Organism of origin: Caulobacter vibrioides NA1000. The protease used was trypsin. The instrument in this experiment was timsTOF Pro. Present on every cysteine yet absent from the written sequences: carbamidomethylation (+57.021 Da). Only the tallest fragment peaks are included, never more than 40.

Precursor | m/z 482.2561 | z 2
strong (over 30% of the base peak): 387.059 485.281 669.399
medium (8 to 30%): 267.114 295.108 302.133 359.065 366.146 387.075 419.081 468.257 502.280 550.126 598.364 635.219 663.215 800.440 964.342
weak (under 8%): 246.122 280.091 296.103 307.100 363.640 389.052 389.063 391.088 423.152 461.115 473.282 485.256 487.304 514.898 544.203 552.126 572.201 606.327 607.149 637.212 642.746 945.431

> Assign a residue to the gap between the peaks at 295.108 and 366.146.
Gap: 71.038 | Match: alanine (A) | Residue mass: 71.037

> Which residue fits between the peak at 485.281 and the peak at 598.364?
The gap equals 113.083 and corresponds to leucine or isoleucine (L/I), which has a residue mass of 113.084.

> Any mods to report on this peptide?
Negative.

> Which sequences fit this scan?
{"YMALPGGVR": "near certain, 99%"}

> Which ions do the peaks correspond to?
485.281 (y(5)); 598.364 (y(6)); 669.399 (y(7)); 800.440 (y(8)); 295.108 (b(2)); 366.146 (b(3)); 468.257 (y(5)-NH3); 267.114 (a(2))

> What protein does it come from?
Alpha/beta hydrolase family protein (CCNA_03841, A0A0H3CCM8), residues 47 to 55.

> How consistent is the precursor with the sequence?
Error -3.2 ppm vs. calculated m/z 482.2577.

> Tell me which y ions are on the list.
y5, y6, y7 and y8.